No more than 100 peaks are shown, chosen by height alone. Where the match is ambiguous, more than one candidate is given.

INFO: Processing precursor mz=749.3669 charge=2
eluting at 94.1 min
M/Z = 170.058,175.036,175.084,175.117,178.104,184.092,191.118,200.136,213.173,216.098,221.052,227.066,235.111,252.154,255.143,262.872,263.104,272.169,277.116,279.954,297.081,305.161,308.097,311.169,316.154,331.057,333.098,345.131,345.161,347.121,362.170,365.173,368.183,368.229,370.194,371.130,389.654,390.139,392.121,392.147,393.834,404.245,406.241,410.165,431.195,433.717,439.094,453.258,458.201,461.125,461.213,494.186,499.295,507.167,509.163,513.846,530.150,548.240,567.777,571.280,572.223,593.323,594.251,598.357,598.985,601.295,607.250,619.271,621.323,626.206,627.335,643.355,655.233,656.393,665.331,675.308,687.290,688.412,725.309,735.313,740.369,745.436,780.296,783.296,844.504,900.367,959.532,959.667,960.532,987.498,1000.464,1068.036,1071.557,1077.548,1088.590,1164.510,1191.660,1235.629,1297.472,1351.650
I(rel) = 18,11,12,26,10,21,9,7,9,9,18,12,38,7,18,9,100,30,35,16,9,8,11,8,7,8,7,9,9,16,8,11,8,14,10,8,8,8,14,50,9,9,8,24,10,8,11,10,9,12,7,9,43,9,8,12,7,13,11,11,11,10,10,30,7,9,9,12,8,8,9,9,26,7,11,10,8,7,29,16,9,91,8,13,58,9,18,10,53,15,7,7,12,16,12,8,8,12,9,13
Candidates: {"FDFEDVFVNIPR": "99%"}
Formula: C71H100N16O20
Calculated monoisotopic mass: 1496.7300 Da
Error: -7.2 ppm
Bonds covered: 9 of 11
From protein: NADH dehydrogenase [ubiquinone] 1 alpha subcomplex subunit 9, mitochondrial (Ndufa9, Q5BK63)
Location: 139-150
Taxon: Rattus norvegicus
Measured neutral mass: 1496.719 Da
Termini: one end was not made by the enzyme
Annotation: 175.117 (y1), 235.111 (a2), 255.143 (y2-NH3), 263.104 (b2), 272.169 (y2), 362.170 (internal-DVF), 368.229 (y3-NH3), 410.165 (b3), 499.295 (y4), 507.167 (internal-DFED), 598.357 (y5), 735.313 (b6-H2O), 740.369 (precursor-H2O 2+), 745.436 (y6), 844.504 (y7), 900.367 (b7), 959.532 (y8), 1071.557 (y9-NH3), 1088.590 (y9), 1235.629 (y10)

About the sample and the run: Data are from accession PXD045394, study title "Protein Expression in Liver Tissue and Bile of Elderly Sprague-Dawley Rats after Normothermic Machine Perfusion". The analysed material came from Rattus norvegicus. Sample conditions: strain: Sprague-Dawley; material: liver tissue. Protein digestion was performed with trypsin. Spectra from impact II.